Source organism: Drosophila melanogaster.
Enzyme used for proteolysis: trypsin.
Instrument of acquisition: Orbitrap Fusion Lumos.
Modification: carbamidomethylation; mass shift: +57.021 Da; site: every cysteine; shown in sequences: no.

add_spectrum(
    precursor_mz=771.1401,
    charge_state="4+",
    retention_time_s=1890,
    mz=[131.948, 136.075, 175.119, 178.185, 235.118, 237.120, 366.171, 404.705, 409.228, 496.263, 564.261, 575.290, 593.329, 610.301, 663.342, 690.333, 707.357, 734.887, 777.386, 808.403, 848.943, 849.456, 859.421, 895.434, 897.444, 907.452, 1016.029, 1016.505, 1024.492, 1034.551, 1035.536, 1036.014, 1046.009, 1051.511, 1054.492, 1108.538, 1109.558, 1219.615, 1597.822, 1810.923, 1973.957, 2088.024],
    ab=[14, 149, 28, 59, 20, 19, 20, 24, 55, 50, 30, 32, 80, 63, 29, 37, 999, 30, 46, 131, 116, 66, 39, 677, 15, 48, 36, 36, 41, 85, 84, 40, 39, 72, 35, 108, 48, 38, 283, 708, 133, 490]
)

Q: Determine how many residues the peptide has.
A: It contains 29 residues.

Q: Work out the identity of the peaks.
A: 175.119 = y1 +R, 409.228 = y3 +PH, 496.263 = y4 +S, 610.301 = y5 +N, 707.357 = y6 +P, 808.403 = y7 +T, 404.705 = y7++, 895.434 = y8 +S, 1051.511 = y10 +GV, 1108.538 = y11 +G, 907.452 = y17++, 1024.492 = y19++ +PH, 593.329 = b5, 1034.551 = b10, 734.887 = b14++, 1597.822 = b15 +E, 848.943 = b16++ +V, 1810.923 = b17 +N, 1016.029 = b19++ +YG, 2088.024 = b20 +G, 690.333 = y6-NH3, 897.444 = b17-NH3++, 1035.536 = b20-H2O++, 1036.014 = b20-NH3++, 235.118 = internal PH, 663.342 = internal PHTVEV, 136.075 = Imm-Y

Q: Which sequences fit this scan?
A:
1. KVTYTPTSGVPHTVEVNYGGVSTPNSPHR: 99%